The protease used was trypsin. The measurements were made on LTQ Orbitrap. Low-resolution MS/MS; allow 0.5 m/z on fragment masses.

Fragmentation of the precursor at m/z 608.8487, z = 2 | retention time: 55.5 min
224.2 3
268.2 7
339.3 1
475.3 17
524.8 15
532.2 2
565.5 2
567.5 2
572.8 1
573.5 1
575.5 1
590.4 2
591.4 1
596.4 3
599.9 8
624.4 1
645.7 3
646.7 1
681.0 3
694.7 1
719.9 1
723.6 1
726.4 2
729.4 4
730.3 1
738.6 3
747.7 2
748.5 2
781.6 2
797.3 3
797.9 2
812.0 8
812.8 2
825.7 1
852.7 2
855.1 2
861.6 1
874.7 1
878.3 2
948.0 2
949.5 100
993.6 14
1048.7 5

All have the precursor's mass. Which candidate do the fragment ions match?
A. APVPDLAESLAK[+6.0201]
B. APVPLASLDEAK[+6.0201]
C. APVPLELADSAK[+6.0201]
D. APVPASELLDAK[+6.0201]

Choice D, APVPASELLDAK[+6.0201]. Matches among the b and y ions: 10 for A, 9 for B, 9 for C and 14 for D.

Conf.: 99%
Annotation:
949.5  y9
475.3  y9++
524.8  y10++
993.6  b10
599.9  prec-H2O++
268.2  b3
1048.7  y10
224.2  y2
748.5  b8-NH3
852.7  y8
781.6  y7